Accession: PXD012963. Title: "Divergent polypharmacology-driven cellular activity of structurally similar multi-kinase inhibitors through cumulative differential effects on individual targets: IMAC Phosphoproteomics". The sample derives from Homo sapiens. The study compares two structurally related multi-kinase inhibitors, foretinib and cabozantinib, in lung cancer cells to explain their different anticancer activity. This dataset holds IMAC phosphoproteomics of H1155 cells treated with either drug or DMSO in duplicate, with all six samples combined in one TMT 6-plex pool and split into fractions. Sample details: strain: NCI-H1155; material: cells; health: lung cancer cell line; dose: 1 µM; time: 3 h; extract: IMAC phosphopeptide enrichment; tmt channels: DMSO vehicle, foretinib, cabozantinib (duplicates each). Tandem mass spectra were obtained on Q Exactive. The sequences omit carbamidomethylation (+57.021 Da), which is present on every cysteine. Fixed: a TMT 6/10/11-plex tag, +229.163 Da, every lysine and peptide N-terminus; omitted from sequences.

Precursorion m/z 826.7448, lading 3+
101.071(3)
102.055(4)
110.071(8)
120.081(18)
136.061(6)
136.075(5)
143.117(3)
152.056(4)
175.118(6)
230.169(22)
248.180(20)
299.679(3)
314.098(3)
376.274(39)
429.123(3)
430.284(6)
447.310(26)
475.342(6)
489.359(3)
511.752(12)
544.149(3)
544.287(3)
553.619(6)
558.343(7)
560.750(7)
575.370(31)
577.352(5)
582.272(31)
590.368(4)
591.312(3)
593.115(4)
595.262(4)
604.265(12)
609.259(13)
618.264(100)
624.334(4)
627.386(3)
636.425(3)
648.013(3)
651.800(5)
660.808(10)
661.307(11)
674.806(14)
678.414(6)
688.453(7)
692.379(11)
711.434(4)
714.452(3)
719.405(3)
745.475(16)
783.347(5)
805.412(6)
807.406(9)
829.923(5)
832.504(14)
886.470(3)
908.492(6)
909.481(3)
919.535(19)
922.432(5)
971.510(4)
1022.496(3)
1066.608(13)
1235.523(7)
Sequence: SIFDDDM[Oxidation]DDIFSSGIQAK (99%)
PTMs: oxidation on M7 | Mass error: +3.5 ppm | Bonds covered: 13 of 17 | From protein: WASH complex subunit 2A (WASHC2A, Q641Q2) | Location: 1289-1306
Fragment annotation:
- y1+, 376.274
- y2+, 447.310
- y3+, 575.370
- y4+, 688.453
- y5+, 745.475
- y6+, 832.504
- y7+, 919.535
- y8+, 1066.608
- b2+, 430.284
- b3+, 577.352
- b4+, 692.379
- b5+, 807.406
- b6+, 922.432
- y3-NH3+, 558.343
- b9-CH4SO+, 1235.523
- parent-CH4SO+++, 805.412
- immonium Q, 101.071
- immonium F, 120.081
- tag ion, 230.169